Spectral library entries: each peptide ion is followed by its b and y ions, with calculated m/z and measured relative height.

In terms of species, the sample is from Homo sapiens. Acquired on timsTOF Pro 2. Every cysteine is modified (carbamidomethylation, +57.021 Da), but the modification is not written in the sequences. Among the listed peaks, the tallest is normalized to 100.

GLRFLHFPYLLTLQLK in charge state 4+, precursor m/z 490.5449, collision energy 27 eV
294.19 84 b5(2+)
388.26 79 y3
436.25 72 b7(2+)
566.31 100 b9(2+)
602.39 85 y5
622.85 86 b10(2+)
724.43 47 b6
871.49 57 b7

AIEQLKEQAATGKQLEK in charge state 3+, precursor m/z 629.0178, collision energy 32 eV
389.24 67 y3
402.23 58 y7(2+)
406.73 43 b7(2+)
437.75 58 y8(2+)
442.23 56 b4
470.76 72 b8(2+)
473.27 29 y9(2+)
506.28 56 b9(2+)
517.30 10 y4
541.80 100 b10(2+)
555.31 50 b5
601.82 48 y11(2+)
620.83 58 b12(2+)
665.87 79 y12(2+)
702.41 86 y6
722.41 53 y13(2+)
786.44 27 y14(2+)
803.46 51 y7
805.45 35 b15(2+)
812.45 25 b7
850.96 77 y15(2+)
869.97 76 b16(2+)
874.50 34 y8
907.50 36 y16(2+)
940.51 48 b8
945.54 30 y9
1011.55 45 b9
1073.59 52 y10
1202.64 30 y11

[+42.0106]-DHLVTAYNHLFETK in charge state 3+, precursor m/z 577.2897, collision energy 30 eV
248.16 49 y2
262.64 4 y4(2+)
377.20 33 y3
387.71 100 y6(2+)
408.19 45 b3
444.73 98 y7(2+)
524.27 27 y4
526.26 28 y8(2+)
561.78 60 y9(2+)
612.31 59 y10(2+)
637.36 70 y5
661.84 68 y11(2+)
718.38 50 y12(2+)
774.41 59 y6
888.46 43 y7
1051.52 20 y8
1122.56 20 y9
1223.61 13 y10
1322.67 10 y11

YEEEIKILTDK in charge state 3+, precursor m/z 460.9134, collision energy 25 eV
363.19 51 y3
453.23 51 b7(2+)
476.27 46 y4
480.29 35 y8(2+)
544.81 100 y9(2+)
551.20 32 b4
560.30 51 b9(2+)
589.36 52 y5
609.33 68 y10(2+)
664.28 11 b5
717.45 35 y6
830.53 45 y7
905.46 4 b7
959.58 4 y8

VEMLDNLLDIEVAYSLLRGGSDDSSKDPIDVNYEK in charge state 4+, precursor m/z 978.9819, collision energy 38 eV
229.12 50 b2
360.16 36 b3
473.24 48 b4
588.27 54 b5
652.33 35 y5
702.31 26 b6
815.40 38 b7
928.48 32 b8
977.49 28 y8
1043.51 49 b9
1092.52 23 y9
1145.09 39 b21(2+)
1156.59 28 b10
1229.59 100 y22(2+)
1260.12 18 b23(2+)
1285.63 10 b11

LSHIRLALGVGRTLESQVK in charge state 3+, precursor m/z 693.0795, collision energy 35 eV
246.18 21 y2
338.18 39 b3
396.25 32 b7(2+)
461.27 35 y4
559.35 42 b11(2+)
587.33 57 y11(2+)
607.37 18 b5
703.40 5 y6
808.98 31 b15(2+)
852.50 40 b16(2+)
904.57 20 b8
916.53 30 b17(2+)
961.59 31 b9
966.06 100 b18(2+)
982.57 43 y18(2+)

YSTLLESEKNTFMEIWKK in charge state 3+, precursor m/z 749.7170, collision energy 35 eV
251.10 51 b2
352.15 44 b3
417.73 49 y6(2+)
461.29 24 y3
491.26 42 y7(2+)
541.79 37 y8(2+)
574.37 30 y4
578.32 39 b5
633.81 66 b11(2+)
703.41 36 y5
707.35 68 b12(2+)
707.36 38 b6
770.90 68 y12(2+)
834.45 79 y6
835.42 61 y13(2+)
891.96 38 y14(2+)
948.50 59 y15(2+)
981.52 42 y7
999.02 100 y16(2+)
1042.54 65 y17(2+)
1051.53 23 b9
1082.57 42 y8

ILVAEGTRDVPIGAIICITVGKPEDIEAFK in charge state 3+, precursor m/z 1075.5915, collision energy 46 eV
294.18 48 y2
365.22 42 y3
494.26 37 y4
607.34 48 y5
667.35 61 y12(2+)
722.37 39 y6
753.44 57 b15(2+)
809.98 72 b16(2+)
948.47 48 y8
955.52 33 b9
997.06 47 b19(2+)
1037.57 12 y19(2+)
1054.59 29 b10
1075.11 72 b21(2+)
1076.56 100 y9
1133.58 33 y10
1264.73 11 b12
1309.71 34 b25(2+)
1333.70 47 y12
1430.78 43 b27(2+)
1505.87 59 b15
1606.81 5 y14

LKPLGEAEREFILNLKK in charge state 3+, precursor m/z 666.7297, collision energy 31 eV
728.50 23 y6
773.93 18 y13(2+)
805.95 12 b14(2+)
830.48 29 y14(2+)
862.49 31 b15(2+)
879.00 100 y15(2+)

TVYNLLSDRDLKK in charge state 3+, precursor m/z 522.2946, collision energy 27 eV
275.21 32 y2
330.21 34 y5(2+)
487.79 41 y8(2+)
601.35 39 y10(2+)
659.42 29 y5
682.88 100 y11(2+)
704.40 36 b6
732.41 17 y12(2+)
774.45 17 y6
861.48 34 y7
974.56 27 y8
1087.65 25 y9

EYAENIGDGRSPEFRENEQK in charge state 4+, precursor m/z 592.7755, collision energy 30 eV
293.11 46 b2
475.74 56 y7(2+)
540.26 68 y8(2+)
553.25 38 b10(2+)
710.35 24 y11(2+)
738.86 48 y12(2+)
824.89 100 y14(2+)
861.40 29 b15(2+)
881.43 30 y15(2+)

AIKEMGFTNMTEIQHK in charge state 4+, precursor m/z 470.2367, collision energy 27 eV
284.17 100 y2
412.23 43 y3
442.27 36 b4
525.31 48 y4
551.27 15 y9(2+)
630.33 25 b6
654.36 30 y5
755.40 35 y6
777.40 17 b7
878.44 12 b8
886.45 25 y7
1000.49 33 y8

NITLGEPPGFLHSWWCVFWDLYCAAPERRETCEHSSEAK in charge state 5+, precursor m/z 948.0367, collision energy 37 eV
228.13 55 b2
329.18 75 b3
442.27 66 b4
499.29 92 b5
628.33 88 b6
948.45 100 b16(2+)
997.98 67 b17(2+)
1147.52 50 y19(2+)
1298.07 53 y21(2+)
1371.61 97 y22(2+)

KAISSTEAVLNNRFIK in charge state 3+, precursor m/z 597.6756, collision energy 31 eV
260.20 66 y2
313.22 65 b3
339.21 41 y5(2+)
394.71 47 b8(2+)
400.26 41 b4
452.77 55 y7(2+)
487.29 47 b5
502.31 69 y8(2+)
537.82 44 y9(2+)
588.34 40 b6
602.35 44 y10(2+)
677.41 36 y5
692.88 42 b13(2+)
696.39 62 y12(2+)
717.38 36 b7
739.90 93 y13(2+)
766.41 52 b14(2+)
788.41 52 b8
791.45 82 y6
796.44 61 y14(2+)
822.96 97 b15(2+)
831.96 100 y15(2+)
887.48 49 b9
904.54 48 y7
1003.60 50 y8
1074.64 54 y9
1114.61 43 b11
1203.68 37 y10